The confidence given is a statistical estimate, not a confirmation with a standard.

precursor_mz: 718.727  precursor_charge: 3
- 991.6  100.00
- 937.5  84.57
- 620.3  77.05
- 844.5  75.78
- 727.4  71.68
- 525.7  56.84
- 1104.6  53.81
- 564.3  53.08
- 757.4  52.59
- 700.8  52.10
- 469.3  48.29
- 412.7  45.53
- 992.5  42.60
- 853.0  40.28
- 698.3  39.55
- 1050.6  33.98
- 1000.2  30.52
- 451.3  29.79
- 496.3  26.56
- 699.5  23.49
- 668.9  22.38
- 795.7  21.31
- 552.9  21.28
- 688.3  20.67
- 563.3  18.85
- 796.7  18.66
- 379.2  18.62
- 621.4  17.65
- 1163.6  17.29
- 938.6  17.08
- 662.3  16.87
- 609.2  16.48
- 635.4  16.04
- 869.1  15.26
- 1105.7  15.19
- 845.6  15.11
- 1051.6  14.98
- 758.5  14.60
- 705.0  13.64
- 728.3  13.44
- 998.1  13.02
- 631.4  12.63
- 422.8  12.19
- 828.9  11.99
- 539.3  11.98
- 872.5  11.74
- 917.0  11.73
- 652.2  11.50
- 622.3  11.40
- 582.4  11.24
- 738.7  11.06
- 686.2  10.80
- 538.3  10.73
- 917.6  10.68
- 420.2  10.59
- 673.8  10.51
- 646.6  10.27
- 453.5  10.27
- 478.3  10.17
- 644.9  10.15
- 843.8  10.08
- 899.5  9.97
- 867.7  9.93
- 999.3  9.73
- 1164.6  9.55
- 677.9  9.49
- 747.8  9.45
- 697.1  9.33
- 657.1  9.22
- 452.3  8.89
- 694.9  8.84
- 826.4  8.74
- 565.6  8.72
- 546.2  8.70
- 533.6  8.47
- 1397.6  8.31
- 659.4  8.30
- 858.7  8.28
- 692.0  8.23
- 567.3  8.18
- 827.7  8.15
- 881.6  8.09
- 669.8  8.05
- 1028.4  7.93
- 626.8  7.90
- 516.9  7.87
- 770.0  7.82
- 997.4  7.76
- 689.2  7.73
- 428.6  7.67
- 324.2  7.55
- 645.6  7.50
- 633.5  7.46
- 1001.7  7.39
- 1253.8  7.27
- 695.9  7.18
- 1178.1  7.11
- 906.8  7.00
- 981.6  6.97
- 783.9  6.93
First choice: [+304.2071]-DSGYPLIIFSHGLGAFR (confident)
Mods: a TMTpro tag on the N-terminus | Calculated mass: 2153.1594 Da | Measured neutral mass: 2153.159 Da
Explained peaks: 563.3 = y(5), 620.3 = y(6), 757.4 = y(7), 379.2 = y(7)++, 844.5 = y(8), 422.8 = y(8)++, 991.6 = y(9), 496.3 = y(9)++, 1104.6 = y(10), 552.9 = y(10)++, 420.2 = b(1), 564.3 = b(3), 727.4 = b(4), 412.7 = b(5)++, 937.5 = b(6), 469.3 = b(6)++, 1050.6 = b(7), 1163.6 = b(8), 582.4 = b(8)++, 853.0 = b(13)++, 881.6 = b(14)++, 917.0 = b(15)++, 872.5 = b(14)-H2O++, 981.6 = b(16)-H2O++, 621.4 = y(6) iso1, 728.3 = b(4) iso1, 758.5 = y(7) iso1, 845.6 = y(8) iso1, 938.6 = b(6) iso1, 992.5 = y(9) iso1, 1051.6 = b(7) iso1, 1105.7 = y(10) iso1, 1164.6 = b(8) iso1

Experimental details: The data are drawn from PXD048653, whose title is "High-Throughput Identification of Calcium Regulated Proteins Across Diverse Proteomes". Source species: Homo sapiens. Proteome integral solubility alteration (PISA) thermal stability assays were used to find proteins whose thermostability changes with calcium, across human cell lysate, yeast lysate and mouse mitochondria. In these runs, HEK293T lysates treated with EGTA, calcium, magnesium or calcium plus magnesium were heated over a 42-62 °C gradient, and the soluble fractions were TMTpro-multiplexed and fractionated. Digestion enzyme: trypsin. These are CID spectra acquired on Orbitrap Eclipse. The fragment scans are low resolution (about ±0.5 m/z).